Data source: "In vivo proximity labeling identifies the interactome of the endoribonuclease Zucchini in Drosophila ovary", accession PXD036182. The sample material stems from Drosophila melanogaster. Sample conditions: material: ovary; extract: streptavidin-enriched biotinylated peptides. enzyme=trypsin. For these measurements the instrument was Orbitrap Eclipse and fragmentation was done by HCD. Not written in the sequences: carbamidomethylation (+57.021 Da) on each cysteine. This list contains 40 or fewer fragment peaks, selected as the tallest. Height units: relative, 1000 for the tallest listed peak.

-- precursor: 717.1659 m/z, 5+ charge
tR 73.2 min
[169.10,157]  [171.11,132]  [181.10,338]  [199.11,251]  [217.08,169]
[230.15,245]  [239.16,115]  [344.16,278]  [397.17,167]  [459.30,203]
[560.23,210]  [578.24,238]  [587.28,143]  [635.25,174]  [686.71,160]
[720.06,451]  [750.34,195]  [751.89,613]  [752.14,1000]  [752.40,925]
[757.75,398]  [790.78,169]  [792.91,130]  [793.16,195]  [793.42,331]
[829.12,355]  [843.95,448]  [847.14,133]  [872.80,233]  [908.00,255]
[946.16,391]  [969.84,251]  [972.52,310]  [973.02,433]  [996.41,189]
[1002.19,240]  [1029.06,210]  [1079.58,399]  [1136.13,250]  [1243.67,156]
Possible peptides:
- TDPTYPAGYMDVITLEKTGEFFRLVYDVKGR [99%]
Mods: none | Molecular formula: C164H249N39O49S | Monoisotopic mass: 3580.7912 Da | Precursor mass error: +0.5 ppm | Matched intensity: 65% | Backbone bonds with an ion: 15 of 30 | Species: Drosophila melanogaster | Neutral mass: 3580.793 Da
Identified fragments: 169.10 (int(PA)), 171.11 (int(PT-28)), 181.10 (int(PT-18)), 199.11 (int(PT)), 217.08 (b2), 230.15 (y4(2+)), 397.17 (b4-18), 459.30 (y4), 560.23 (b5-18), 578.24 (b5), 587.28 (int(PTYPAG)), 635.25 (int(PAGYMD)), 720.06 (y18(3+)), 757.75 (y19(3+)), 790.78 (y20(3+)), 793.42 (y13(2+)), 829.12 (y21(3+)), 843.95 (y14(2+)), 872.80 (y22(3+)), 908.00 (y15(2+)), 946.16 (y24(3+)), 969.84 (y25(3+)), 972.52 (y16(2+)), 973.02 (y16(2+) M+1), 1002.19 (y26(3+)), 1029.06 (y17(2+)), 1079.58 (y18(2+)), 1136.13 (y19(2+))